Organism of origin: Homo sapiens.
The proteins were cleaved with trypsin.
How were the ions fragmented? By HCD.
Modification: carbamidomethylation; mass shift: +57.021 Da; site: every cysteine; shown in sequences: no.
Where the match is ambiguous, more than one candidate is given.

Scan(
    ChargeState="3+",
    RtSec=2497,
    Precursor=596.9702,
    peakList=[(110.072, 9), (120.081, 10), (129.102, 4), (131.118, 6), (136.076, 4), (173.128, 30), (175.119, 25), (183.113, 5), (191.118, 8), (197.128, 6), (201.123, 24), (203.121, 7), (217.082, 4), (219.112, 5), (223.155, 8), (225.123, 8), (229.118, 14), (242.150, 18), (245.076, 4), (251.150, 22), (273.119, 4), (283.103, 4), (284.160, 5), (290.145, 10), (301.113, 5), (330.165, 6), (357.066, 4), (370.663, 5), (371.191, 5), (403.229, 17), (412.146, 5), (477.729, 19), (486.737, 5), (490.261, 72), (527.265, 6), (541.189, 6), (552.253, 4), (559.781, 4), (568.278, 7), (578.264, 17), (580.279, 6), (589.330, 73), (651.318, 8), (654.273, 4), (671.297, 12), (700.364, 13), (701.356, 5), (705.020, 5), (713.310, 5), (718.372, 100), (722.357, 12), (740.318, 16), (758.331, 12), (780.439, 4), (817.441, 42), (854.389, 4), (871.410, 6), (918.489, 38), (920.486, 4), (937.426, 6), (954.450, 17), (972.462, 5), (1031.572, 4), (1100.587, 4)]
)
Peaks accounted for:
ion	m/z
y1	175.119
y2	290.145
y3	403.229
y4	490.261
y5	589.330
y6	718.372
y7	817.441
y8	918.489
y9	1031.572
b2	242.150
b3	371.191
b6	671.297
b7	758.331
b8	871.410
b9	972.462
y2-NH3	273.119
y6-H2O	700.364
y10-H2O	1100.587
b2-NH3	225.123
b6-NH3	654.273
b7-H2O	740.318
b8-NH3	854.389
b9-H2O	954.450
internal-SL-CO	173.128
internal-SL-H2O	183.113
internal-SL	201.123
internal-ES	217.082
internal-VE	229.118
internal-EGN-H2O	283.103
internal-EGN	301.113
internal-ESL	330.165
Putative peptide: LQEGNESLTVEVSIDR
Estimated probability: 0.99
Modifications: none | Elemental formula: C74H125N21O30 | Calculated mass: 1787.8901 Da | Precursor error: -0.8 ppm | Backbone bonds with an ion: 12 of 15 | Order not fixed by the main ion series: L1-Q2, G4-E6